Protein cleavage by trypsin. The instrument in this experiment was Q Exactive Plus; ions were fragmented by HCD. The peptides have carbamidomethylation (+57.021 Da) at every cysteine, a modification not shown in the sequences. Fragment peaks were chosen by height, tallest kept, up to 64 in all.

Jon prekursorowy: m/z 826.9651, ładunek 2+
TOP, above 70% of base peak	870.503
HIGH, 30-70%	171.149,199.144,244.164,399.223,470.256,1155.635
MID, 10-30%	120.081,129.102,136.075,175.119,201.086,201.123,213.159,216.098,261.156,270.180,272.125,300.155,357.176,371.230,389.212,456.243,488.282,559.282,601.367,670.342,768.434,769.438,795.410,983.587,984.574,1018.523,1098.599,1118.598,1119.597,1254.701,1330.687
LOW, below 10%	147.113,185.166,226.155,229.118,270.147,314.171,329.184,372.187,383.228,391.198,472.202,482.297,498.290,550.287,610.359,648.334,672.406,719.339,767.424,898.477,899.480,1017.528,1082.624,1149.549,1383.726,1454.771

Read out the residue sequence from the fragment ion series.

At charge 2+, a precursor m/z of 826.9651 gives a neutral mass of 1651.916 Da.

y ions, from the C-terminus, starting at water plus a proton (19.018):
y1 147.113: +128.095 = K
y2 261.156: +114.043 = N
y3 389.212: +128.056 = Q
y4 488.282: +99.070 = V
y5 601.367: +113.085 = L/I
y6 672.406: +71.039 = A
y8 870.503: +198.097 = maybe P + T; order not shown
y9 983.587: +113.084 = L/I
y11 1155.635: +172.048 = maybe D + G; order not shown
y12 1254.701: +99.066 = V
y14 1454.771: +200.070 = maybe A + E; order not shown
MH+ - last y ion: 198.15 = maybe V + V

The b series is read from the N-terminus and starts from a proton (1.007):
b2 199.144: +198.137 = maybe V + V
b3 270.180: +71.036 = A
b4 399.223: +129.043 = E
b5 498.290: +99.067 = V
b7 670.342: +172.052 = maybe D + G; order not shown

These steps get as far as [198.137]AEV[172.052]L[198.097]ALVQNK, leaving the gaps open. Each L may be isoleucine.

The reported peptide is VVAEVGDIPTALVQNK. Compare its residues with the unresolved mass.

VV accounts for the 198.137 gap (calc. 198.137).
GD accounts for the 172.052 gap (calc. 172.048).
PT accounts for the 198.097 gap (calc. 198.100).
The peptide's calculated mass is 1651.914 Da.

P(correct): 99%
What each peak is: {"147.11": "y1", "261.16": "y2", "389.21": "y3", "488.28": "y4", "601.37": "y5", "672.41": "y6", "870.50": "y8", "983.59": "y9", "1155.64": "y11", "1254.70": "y12", "1454.77": "y14", "199.14": "b2", "270.18": "b3", "399.22": "b4", "498.29": "b5", "670.34": "b7", "129.10": "y1-18", "372.19": "y3-17", "171.15": "a2", "371.23": "a4", "185.17": "int. LV-28", "201.09": "int. AE", "201.12": "int. EV-28", "213.16": "int. LV", "229.12": "int. EV", "272.13": "int. VGD", "300.16": "int. VAE", "357.18": "int. AEVG", "383.23": "int. IPTA", "482.30": "int. PTALV", "610.36": "int. PTALVQ"}